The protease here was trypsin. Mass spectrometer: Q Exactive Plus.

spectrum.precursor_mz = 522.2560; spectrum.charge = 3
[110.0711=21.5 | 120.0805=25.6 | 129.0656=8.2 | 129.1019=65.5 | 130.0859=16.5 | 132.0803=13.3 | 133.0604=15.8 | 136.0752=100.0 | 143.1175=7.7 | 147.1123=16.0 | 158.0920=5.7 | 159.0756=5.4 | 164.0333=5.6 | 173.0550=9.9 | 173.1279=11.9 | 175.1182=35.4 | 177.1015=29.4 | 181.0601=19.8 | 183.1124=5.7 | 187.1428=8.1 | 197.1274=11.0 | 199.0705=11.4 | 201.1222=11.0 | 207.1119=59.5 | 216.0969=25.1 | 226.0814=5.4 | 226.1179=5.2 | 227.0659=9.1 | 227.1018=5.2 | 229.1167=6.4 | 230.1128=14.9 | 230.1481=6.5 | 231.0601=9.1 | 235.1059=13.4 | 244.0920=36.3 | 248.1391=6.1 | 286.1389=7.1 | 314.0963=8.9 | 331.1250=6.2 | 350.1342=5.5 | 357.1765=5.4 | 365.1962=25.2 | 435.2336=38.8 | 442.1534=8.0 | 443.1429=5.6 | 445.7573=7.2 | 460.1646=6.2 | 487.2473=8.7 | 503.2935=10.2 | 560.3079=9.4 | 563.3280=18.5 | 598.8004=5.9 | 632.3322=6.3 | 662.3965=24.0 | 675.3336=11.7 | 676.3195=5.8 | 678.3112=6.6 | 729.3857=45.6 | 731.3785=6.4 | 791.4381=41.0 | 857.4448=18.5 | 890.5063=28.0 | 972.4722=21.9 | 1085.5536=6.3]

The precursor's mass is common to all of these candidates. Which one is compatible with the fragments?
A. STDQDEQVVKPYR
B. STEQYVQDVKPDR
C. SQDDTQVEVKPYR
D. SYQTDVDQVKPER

SQDDTQVEVKPYR (C).

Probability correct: 99%
Fragment annotation: Y immonium at 136.08, y1-NH3 at 158.09, y1 at 175.12, b2-NH3 at 199.07, b2 at 216.10, b3-NH3 at 314.10, b3 at 331.13, int. QVE at 357.18, y3 at 435.23, y7 2+ at 445.76, int. QDDT at 460.16, y9 2+ at 560.31, y4 at 563.33, y5 at 662.40, y11 2+ at 675.33, y6 at 791.44, y7 at 890.51